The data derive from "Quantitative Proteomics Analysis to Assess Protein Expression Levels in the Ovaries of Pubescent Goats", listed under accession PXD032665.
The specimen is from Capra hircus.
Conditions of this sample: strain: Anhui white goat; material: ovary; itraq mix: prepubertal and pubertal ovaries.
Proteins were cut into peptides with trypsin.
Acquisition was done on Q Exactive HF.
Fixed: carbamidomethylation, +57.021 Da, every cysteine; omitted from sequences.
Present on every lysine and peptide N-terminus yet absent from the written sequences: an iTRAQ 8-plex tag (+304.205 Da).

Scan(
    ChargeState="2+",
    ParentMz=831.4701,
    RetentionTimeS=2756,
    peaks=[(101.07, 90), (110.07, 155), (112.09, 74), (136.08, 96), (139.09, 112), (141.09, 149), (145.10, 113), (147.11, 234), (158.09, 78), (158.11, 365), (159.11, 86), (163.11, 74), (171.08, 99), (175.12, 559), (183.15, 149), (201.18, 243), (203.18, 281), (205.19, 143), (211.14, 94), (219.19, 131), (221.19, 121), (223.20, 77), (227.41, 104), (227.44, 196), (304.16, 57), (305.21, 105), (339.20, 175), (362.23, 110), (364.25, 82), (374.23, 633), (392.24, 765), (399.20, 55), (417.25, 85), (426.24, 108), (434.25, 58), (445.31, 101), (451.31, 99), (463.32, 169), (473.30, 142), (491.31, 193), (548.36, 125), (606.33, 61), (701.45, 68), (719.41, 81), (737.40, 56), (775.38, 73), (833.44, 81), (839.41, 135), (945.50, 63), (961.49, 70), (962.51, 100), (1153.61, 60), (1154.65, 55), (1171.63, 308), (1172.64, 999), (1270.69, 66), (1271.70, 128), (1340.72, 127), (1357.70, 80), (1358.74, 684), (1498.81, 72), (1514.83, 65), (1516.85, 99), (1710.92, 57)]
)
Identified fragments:
101.07,imm Q
112.09,imm R-NH3
158.09,y1-NH3
175.12,y1
304.16,y2
305.21,intact tag
339.20,int PIQ
364.25,a1
392.24,b1
417.25,y3
426.24,int PIQS
463.32,a2
473.30,b2-H2O
491.31,b2
701.45,b4
833.44,y7
961.49,y8
1153.61,y10-H2O
1171.63,y10
1270.69,y11
Best candidate: SVPIQSLSELER
ID confidence: confident, 99%
Modifications: only the fixed ones
Molecular formula: C65[13C]7H124N19[15N]O24
Bonds covered: 7 of 11
Residues the ladder does not order: P3-I4, S6-E9